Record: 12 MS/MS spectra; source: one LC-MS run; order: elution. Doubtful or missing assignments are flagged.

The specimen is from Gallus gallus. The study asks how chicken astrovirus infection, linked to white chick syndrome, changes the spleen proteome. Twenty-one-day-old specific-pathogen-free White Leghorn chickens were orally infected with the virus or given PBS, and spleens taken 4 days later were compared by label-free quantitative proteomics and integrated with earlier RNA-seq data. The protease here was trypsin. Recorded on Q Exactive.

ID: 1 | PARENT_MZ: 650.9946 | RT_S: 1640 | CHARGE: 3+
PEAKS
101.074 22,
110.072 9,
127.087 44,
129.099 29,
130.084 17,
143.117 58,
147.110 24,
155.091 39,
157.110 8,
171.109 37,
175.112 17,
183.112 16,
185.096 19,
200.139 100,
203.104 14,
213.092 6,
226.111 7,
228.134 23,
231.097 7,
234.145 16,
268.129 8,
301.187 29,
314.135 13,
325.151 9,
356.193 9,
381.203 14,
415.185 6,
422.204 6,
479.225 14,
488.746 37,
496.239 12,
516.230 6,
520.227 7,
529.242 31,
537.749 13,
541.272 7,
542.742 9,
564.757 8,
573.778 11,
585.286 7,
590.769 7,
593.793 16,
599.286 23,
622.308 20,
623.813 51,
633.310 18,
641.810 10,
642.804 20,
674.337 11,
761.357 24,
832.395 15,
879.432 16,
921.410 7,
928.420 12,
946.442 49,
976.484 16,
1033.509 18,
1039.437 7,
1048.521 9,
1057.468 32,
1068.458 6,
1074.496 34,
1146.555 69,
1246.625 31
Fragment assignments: 147.11 (y1+), 301.19 (y3+), 1048.52 (y10+), 1246.63 (y12+), 623.81 (y12++), 674.34 (y13++), 171.11 (b2+), 130.08 (y1-NH3+), 585.29 (b6-H2O+), 143.12 (a2+)
Possible peptides:
  AVTTETTPTTSDNTTKPGK as its M+1 isotope 0.60

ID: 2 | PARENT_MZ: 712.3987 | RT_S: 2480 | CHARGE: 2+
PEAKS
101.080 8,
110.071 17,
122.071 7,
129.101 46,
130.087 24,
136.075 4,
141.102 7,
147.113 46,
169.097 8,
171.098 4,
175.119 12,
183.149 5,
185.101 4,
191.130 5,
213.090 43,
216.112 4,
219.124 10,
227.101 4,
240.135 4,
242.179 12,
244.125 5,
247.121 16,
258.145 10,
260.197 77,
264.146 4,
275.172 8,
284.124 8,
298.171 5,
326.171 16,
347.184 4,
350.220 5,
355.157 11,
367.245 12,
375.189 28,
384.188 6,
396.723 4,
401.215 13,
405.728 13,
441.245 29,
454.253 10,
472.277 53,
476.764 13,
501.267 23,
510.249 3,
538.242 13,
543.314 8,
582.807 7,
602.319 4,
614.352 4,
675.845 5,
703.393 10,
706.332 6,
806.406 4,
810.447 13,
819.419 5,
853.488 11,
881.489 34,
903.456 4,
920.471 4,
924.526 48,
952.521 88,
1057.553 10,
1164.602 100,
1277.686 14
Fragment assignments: 147.11 (y1+), 260.20 (y2+), 472.28 (y4+), 543.31 (y5+), 614.35 (y6+), 1057.55 (y11+), 367.25 (b3+), 810.45 (b8+), 405.73 (b8++), 881.49 (b9+), 441.25 (b9++), 952.52 (b10+), 476.76 (b10++), 1164.60 (b12+), 582.81 (b12++), 1277.69 (b13+), 129.10 (y1-H2O+), 130.09 (y1-NH3+), 350.22 (b3-NH3+), 396.72 (b8-H2O++), 183.15 (a2+), 853.49 (a9+), 924.53 (a10+), 703.39 (precursor-H2O++), 141.10 (int(AP-CO)), 169.10 (int(AP)), 240.14 (int(AAP)), 284.12 (int(APD)), 326.17 (int(PDL))
Possible peptides:
  PLRPTSSAAAPDLK 0.90
Organism: Gallus gallus

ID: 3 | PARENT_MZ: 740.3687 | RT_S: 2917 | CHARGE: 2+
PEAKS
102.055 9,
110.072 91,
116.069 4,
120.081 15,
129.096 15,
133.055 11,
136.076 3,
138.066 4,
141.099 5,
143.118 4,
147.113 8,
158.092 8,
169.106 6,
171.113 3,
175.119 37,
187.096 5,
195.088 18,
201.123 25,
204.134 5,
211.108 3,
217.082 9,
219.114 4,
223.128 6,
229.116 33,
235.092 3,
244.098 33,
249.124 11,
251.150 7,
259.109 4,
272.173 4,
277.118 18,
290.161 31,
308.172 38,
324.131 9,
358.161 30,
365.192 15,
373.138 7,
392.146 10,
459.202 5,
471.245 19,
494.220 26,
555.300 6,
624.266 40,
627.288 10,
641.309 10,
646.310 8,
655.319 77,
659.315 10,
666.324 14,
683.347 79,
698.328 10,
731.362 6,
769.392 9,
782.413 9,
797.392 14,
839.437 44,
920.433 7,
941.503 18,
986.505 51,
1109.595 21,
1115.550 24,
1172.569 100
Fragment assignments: 175.12 (y1+), 272.17 (y2+), 683.35 (y7+), 782.41 (y8+), 839.44 (y9+), 986.51 (y10+), 1115.55 (y11+), 1172.57 (y12+), 655.32 (y13++), 171.11 (b2+), 308.17 (b3+), 365.19 (b4+), 641.31 (b6+), 698.33 (b7+), 797.39 (b8+), 158.09 (y1-NH3+), 666.32 (y7-NH3+), 646.31 (y13-H2O++), 290.16 (b3-H2O+), 143.12 (a2+), 731.36 (precursor-H2O++), 195.09 (int(HG)), 249.12 (int(EF-CO)), 251.15 (int(LH)), 259.11 (int(EF-H2O)), 277.12 (int(EF)), 324.13 (int(HGE)), 102.06 (Imm-E), 110.07 (Imm-H), 120.08 (Imm-F)
Possible peptides:
  GLHGEFGVP(ox)GP(ox)AGPR 0.60
  GLHGEFGVP(ox)GPAGP(ox)R 0.10

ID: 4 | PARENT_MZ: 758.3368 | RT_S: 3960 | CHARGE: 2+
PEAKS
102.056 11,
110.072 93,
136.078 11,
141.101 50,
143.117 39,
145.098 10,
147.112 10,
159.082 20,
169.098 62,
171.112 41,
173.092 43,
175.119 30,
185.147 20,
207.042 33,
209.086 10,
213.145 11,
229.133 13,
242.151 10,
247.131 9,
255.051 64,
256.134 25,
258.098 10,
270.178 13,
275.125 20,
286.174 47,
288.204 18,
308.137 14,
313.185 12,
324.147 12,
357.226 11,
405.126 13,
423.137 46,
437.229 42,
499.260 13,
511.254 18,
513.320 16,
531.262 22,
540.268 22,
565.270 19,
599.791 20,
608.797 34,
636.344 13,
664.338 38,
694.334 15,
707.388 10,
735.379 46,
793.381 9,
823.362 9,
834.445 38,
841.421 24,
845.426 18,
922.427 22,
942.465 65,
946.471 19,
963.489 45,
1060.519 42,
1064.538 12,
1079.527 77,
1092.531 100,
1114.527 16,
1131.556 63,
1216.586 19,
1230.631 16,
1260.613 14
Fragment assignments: 255.05 (y2+), 423.14 (y4+), 171.11 (b2+), 270.18 (b3+), 664.34 (b7+), 735.38 (b8+), 834.45 (b9+), 963.49 (b10+), 1092.53 (b11+), 1260.61 (b13+), 405.13 (y4-H2O+), 143.12 (a2+), 636.34 (a7+), 1064.54 (a11+), 102.06 (Imm-E), 110.07 (Imm-H)
Possible peptides:
  AVVEGAHAVEEPASC(mmts) as its M+1 isotope 0.99
Organism: Gallus gallus

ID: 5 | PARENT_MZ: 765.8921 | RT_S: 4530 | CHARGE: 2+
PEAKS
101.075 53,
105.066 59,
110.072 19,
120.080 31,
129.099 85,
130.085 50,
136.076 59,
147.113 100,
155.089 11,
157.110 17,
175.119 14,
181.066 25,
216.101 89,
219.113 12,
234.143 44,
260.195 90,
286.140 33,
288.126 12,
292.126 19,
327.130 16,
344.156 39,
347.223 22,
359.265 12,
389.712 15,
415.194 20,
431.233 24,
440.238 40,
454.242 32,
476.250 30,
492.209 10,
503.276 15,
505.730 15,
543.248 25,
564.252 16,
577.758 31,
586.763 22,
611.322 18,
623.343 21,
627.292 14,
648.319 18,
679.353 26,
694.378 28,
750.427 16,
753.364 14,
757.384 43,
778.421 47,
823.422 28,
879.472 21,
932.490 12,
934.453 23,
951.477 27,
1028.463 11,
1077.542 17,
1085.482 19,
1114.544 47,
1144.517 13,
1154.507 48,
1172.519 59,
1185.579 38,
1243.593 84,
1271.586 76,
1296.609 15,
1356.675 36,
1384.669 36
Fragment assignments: 147.11 (y1+), 260.20 (y2+), 359.27 (y3+), 753.36 (y7+), 1077.54 (y11+), 454.24 (b4+), 679.35 (b7+), 778.42 (b8+), 389.71 (b8++), 879.47 (b9+), 440.24 (b9++), 1028.46 (b10+), 1085.48 (b11+), 543.25 (b11++), 1172.52 (b12+), 586.76 (b12++), 1271.59 (b13+), 1384.67 (b14+), 130.09 (y1-NH3+), 1356.68 (y14-H2O+), 431.23 (b9-H2O++), 505.73 (b10-H2O++), 1154.51 (b12-H2O+), 577.76 (b12-H2O++), 627.29 (b13-H2O++), 750.43 (a8+), 1144.52 (a12+), 1243.59 (a13+), 757.38 (precursor-NH3++)
Possible peptides:
  REPAPGAVTC(mmts)GSVLK 0.99
Organism: Gallus gallus

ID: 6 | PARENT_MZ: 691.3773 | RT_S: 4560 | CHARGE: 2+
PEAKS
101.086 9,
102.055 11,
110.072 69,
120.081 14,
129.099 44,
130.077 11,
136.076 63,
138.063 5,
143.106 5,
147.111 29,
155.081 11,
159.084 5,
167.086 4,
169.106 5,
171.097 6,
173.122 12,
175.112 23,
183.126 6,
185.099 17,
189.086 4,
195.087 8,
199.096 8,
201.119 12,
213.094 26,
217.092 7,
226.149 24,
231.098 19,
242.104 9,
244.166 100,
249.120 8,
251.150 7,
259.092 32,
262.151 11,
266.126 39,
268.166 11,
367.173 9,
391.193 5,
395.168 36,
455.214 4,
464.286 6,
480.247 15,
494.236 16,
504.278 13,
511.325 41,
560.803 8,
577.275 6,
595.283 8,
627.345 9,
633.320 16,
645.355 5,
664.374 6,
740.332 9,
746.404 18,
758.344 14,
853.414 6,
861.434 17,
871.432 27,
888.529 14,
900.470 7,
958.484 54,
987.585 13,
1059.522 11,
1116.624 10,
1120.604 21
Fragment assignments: 147.11 (y1+), 244.17 (y2+), 511.33 (y5+), 888.53 (y8+), 987.59 (y9+), 1116.62 (y10+), 627.35 (y11++), 266.13 (b3+), 395.17 (b4+), 494.24 (b5+), 595.28 (b6+), 758.34 (b7+), 871.43 (b8+), 577.28 (b6-H2O+), 740.33 (b7-H2O+), 853.41 (b8-H2O+), 367.17 (a4+), 155.08 (int(PG)), 195.09 (int(GH)), 268.17 (int(LPG)), 102.06 (Imm-E), 110.07 (Imm-H), 136.08 (Imm-Y)
Possible peptides:
  AGHEVTYLPGLPK 0.99

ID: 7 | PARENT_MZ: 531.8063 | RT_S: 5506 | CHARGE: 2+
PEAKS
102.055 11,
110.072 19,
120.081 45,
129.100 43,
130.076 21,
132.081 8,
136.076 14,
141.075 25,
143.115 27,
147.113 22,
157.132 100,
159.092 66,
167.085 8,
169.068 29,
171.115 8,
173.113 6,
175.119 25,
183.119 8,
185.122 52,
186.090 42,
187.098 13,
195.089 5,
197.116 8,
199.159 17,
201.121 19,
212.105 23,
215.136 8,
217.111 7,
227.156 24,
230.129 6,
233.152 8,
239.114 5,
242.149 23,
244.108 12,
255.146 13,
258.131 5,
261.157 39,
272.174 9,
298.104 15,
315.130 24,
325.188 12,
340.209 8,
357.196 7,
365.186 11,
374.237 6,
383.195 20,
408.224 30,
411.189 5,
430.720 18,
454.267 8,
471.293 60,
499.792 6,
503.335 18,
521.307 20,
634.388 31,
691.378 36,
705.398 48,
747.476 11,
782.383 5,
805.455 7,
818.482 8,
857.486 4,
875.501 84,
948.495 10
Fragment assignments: 147.11 (y1+), 261.16 (y2+), 408.22 (y3+), 521.31 (y4+), 634.39 (y5+), 747.48 (y6+), 374.24 (y6++), 186.09 (b2+), 315.13 (b3+), 298.10 (b3-NH3+), 411.19 (b4-NH3+), 102.06 (Imm-E), 120.08 (Imm-F)
Possible peptides:
  ANEILLFNK as its M+1 isotope 0.99
Organism: Gallus gallus

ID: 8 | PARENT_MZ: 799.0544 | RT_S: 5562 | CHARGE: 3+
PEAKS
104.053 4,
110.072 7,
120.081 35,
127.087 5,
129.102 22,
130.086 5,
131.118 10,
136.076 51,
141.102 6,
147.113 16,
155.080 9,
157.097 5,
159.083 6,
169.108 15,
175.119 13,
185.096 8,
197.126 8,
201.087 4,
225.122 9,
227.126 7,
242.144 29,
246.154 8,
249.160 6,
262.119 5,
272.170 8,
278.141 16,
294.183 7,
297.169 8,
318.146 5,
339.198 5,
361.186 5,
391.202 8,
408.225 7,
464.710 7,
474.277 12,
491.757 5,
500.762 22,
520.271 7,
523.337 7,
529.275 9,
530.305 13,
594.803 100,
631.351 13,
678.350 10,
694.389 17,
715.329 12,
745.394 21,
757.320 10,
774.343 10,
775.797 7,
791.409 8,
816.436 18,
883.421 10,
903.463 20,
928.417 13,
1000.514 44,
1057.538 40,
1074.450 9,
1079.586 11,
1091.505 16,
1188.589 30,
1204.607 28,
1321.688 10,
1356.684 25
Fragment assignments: 175.12 (y1+), 246.15 (y2+), 530.31 (y5+), 631.35 (y6+), 745.39 (y7+), 816.44 (y8+), 903.46 (y9+), 1000.51 (y10+), 500.76 (y10++), 1057.54 (y11+), 529.28 (y11++), 1204.61 (y12+), 774.34 (b7+), 928.42 (b9+), 491.76 (y10-H2O++), 520.27 (y11-H2O++), 757.32 (b7-NH3+), 1074.45 (b10-NH3+), 249.16 (a2+), 127.09 (int(GP-CO)), 155.08 (int(GP)), 318.15 (int(YGP)), 120.08 (Imm-F), 136.08 (Imm-Y)
Possible peptides:
  IYGPDNNPGYVFGPSANTGQVAR as its M+1 isotope 0.99

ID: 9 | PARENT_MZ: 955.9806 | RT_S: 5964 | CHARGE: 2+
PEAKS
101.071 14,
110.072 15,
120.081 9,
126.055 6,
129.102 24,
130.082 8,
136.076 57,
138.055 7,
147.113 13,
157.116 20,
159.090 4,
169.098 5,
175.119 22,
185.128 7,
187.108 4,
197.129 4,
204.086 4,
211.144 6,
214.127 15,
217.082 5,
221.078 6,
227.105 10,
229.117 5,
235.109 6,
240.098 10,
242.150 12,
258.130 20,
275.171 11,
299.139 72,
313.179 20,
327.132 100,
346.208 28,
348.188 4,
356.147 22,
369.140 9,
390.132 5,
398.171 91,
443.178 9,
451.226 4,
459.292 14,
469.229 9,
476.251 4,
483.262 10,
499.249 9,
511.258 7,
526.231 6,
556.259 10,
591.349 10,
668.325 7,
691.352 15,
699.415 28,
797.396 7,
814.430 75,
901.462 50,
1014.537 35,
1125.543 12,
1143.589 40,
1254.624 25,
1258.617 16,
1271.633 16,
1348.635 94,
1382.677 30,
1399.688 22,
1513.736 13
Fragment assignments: 147.11 (y1+), 275.17 (y2+), 346.21 (y3+), 459.29 (y4+), 814.43 (y7+), 901.46 (y8+), 1014.54 (y9+), 1143.59 (y10+), 327.13 (b2+), 398.17 (b3+), 511.26 (b4+), 129.10 (y1-H2O+), 797.40 (y7-NH3+), 1254.62 (y11-NH3+), 1382.68 (y12-NH3+), 691.35 (y12-H2O++), 299.14 (a2+), 483.26 (a4+), 185.13 (int(AI)), 235.11 (int(YA)), 242.15 (int(IQ)), 356.15 (int(PEE)), 443.18 (int(SPEE)), 469.23 (int(PEEI)), 476.25 (int(YAIQ)), 499.25 (int(IQQE)), 668.33 (int(PEEIAQ)), 101.07 (Imm-Q), 136.08 (Imm-Y)
Possible peptides:
  YYAIQQELSPEEIAQK as its M+1 isotope 0.99
Organism: Gallus gallus

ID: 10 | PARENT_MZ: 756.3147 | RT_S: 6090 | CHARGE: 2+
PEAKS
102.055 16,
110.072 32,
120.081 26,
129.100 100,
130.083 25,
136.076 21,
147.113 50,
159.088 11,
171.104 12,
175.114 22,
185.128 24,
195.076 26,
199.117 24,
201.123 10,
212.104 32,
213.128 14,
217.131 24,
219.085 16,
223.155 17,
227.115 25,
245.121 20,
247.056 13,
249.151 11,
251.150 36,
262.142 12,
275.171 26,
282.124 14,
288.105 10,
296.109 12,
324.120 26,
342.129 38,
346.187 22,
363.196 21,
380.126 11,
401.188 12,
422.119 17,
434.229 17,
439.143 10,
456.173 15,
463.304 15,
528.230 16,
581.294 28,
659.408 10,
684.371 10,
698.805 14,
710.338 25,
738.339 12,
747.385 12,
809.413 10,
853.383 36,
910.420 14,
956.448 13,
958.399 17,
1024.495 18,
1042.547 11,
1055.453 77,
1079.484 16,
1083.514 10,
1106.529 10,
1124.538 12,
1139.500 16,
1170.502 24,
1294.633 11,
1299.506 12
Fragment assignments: 147.11 (y1+), 262.14 (y2+), 434.23 (y4+), 581.29 (y5+), 710.34 (y6+), 809.41 (y7+), 958.40 (y8+), 1055.45 (y9+), 528.23 (y9++), 1170.50 (y10+), 1299.51 (y11+), 698.81 (y12++), 212.10 (b2+), 456.17 (b4+), 195.08 (b2-NH3+), 324.12 (b3-NH3+), 439.14 (b4-NH3+), 342.13 (int(PED)), 102.06 (Imm-E), 120.08 (Imm-F)
Possible peptides:
  NPEDPC(mmts)VEFATDK as its M+1 isotope 0.99
Organism: Gallus gallus

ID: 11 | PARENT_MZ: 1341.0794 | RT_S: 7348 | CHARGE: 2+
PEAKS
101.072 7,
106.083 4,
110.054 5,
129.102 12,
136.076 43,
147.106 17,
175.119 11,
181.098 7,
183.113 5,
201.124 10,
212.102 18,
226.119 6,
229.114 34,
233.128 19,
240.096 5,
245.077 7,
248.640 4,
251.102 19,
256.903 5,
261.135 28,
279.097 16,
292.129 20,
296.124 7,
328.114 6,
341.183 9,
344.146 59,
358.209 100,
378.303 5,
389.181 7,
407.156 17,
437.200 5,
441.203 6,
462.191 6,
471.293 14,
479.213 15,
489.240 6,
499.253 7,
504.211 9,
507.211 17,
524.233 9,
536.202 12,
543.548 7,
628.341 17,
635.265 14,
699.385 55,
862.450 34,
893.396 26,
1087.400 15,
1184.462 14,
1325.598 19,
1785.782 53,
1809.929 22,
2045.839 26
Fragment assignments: 358.21 (y3+), 471.29 (y4+), 699.39 (y6+), 862.45 (y7+), 1785.78 (y16+), 893.40 (y16++), 344.15 (b3+), 507.21 (b4+), 635.27 (b5+), 129.10 (y1-H2O+), 341.18 (y3-NH3+), 201.12 (a2+), 479.21 (a4+), 212.10 (int(PN)), 226.12 (int(QP)), 245.08 (int(ED)), 251.10 (int(DY-CO)), 279.10 (int(DY)), 292.13 (int(YQ)), 328.11 (int(PDD)), 389.18 (int(YQP)), 407.16 (int(DYQ)), 504.21 (int(DYQP)), 536.20 (int(EDYQ)), 101.07 (Imm-Q), 136.08 (Imm-Y)
Possible peptides:
  VEDYQPYPDDGFGYGDYPMLPNK as its M+1 isotope 0.90
Organism: Gallus gallus

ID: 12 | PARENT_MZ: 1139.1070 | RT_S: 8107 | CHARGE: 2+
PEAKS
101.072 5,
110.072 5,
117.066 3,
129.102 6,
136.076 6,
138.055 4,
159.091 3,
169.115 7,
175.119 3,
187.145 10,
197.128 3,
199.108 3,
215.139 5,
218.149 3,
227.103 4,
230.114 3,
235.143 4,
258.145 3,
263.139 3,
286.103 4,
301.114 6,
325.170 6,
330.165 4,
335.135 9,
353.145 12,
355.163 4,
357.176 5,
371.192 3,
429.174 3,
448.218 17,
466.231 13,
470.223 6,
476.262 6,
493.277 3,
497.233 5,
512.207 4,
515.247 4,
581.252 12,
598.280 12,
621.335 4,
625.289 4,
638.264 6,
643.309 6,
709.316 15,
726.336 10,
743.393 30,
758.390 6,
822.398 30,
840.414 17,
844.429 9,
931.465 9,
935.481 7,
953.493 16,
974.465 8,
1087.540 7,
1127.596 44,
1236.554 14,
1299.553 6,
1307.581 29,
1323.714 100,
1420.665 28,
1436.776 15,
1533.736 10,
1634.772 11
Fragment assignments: 743.39 (y6+), 844.43 (y7+), 931.47 (y8+), 1127.60 (y10+), 1323.71 (y12+), 1436.78 (y13+), 227.10 (b2+), 840.41 (b8+), 953.49 (b9+), 129.10 (y1-H2O+), 258.15 (y2-H2O+), 353.15 (b4-H2O+), 466.23 (b5-H2O+), 581.25 (b6-H2O+), 709.32 (b7-H2O+), 822.40 (b8-H2O+), 935.48 (b9-H2O+), 199.11 (a2+), 197.13 (int(PV)), 355.16 (int(PEQ)), 357.18 (int(LDQ)), 371.19 (int(EQL)), 470.22 (int(PGSLD)), 598.28 (int(PGSLDQ)), 101.07 (Imm-Q)
Possible peptides:
  EPGSLDQLIPVPVSTPEQLEK as its M+1 isotope 0.90
Organism: Gallus gallus